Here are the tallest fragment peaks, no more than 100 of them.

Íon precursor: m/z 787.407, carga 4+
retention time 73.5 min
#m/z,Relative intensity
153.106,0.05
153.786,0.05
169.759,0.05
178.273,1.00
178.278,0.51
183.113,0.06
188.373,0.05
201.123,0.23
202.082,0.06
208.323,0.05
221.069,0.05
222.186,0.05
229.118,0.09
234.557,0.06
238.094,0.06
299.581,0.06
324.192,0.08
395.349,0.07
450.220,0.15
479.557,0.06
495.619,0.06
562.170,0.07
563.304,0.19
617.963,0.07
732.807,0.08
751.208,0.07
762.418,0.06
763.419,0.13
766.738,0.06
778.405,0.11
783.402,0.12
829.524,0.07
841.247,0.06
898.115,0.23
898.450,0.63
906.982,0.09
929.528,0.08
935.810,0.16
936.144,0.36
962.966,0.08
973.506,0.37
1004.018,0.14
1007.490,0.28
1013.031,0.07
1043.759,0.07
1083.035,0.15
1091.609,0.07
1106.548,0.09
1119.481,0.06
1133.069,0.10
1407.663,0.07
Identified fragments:
a2 201.12
b2 229.12
b3-H2O 324.19
y4 450.22
y5 563.30
y7 763.42
y24³⁺ 898.12
y24³⁺ 13C 898.45
y25³⁺ 935.81
y25³⁺ 13C 936.14
y26³⁺ 973.51
y9 1007.49
y19²⁺ 1083.04
y10 1106.55
y12 1407.66
Match: EVLLSNQVVGDSKKEIDWVEDSLLSDTK - 90%
Mods: none
Formula: C137H224N34O50
Matched intensity: 45%
Protein: Sister chromatid cohesion protein PDS5 (PDS5, Q04264)
Organism: Saccharomyces cerevisiae
Observed mass: 3145.599 Da
Order taken from the database: E1-V2, S5-V9, G10-I16, D17-W18, E20-D21, S22-L23, S25-K28

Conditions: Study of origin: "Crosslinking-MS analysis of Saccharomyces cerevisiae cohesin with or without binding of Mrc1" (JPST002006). The sample was obtained from Saccharomyces cerevisiae. Recorded for this sample: material: purified proteins (cohesin, Tof1-Csm3, Chl1); treatment: with Mrc1; extract: size exclusion chromatography crosslink enrichment; fraction: SEC fraction 7. Proteins were digested with trypsin. The mass spectrometer was Orbitrap Fusion Lumos.